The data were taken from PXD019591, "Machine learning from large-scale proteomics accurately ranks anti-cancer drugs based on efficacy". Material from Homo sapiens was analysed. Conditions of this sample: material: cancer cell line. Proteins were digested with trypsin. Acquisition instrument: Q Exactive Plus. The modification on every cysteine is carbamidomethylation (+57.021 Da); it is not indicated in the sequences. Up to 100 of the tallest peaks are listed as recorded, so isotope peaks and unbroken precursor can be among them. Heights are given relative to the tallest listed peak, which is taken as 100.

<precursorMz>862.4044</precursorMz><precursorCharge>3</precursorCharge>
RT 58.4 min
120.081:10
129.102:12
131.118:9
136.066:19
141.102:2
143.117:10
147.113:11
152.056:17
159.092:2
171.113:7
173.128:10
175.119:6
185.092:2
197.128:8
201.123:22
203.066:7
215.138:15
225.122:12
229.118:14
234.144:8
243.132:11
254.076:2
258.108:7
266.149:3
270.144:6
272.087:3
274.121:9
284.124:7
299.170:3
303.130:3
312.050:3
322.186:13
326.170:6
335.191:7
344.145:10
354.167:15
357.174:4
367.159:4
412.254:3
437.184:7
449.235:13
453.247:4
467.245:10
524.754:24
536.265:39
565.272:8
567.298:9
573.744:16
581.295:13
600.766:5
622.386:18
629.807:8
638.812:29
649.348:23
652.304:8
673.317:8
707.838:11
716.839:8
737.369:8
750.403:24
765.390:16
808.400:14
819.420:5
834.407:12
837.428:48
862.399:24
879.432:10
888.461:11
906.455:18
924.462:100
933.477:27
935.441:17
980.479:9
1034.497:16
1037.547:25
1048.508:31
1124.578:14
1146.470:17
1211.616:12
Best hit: GLQEHSIS[+79.9663]VDLDSSLSSTLSNTSK [confident, 99%]
Modified residues: phosphorylation on S8 | Formula: C103H174N29O46P | Calculated monoisotopic mass: 2584.1905 Da | Bonds covered: 18 of 23 | Protein: TBC1 domain family member 1 (TBC1D1, Q86TI0) | Residues: 520-543 | Precursor neutral mass: 2584.191 Da | Stretches of unproven order: G1-L2, E4-H5, S8-D10, L11-D12
Peaks accounted for: y1-18 129.10, a2 143.12, y1 147.11, y3-18^2 159.09, b2 171.11, internal SI-28 173.13, internal TL-18 197.13, internal SI 201.12, internal DS 203.07, internal TL 215.14, y4^2 225.12, internal DL 229.12, y2 234.14, internal QE 258.11, b3 299.17, internal SNT 303.13, y3 335.19, internal DLD 344.15, y4 449.24, b9-98^2 467.25, b10-98^2 524.75, y5 536.27, b5 565.27, b10^2 573.74, b11-98^2 581.30, b12-98^2 638.81, y6 649.35, b6 652.30, y7 750.40, b7 765.39, y8-18 819.42, b8-98 834.41, y8 837.43, prec^3 862.40, y9-18 906.46, y9 924.46, b9-98 933.48, y10 1037.55, b10-98 1048.51, y11 1124.58, b10 1146.47, y12 1211.62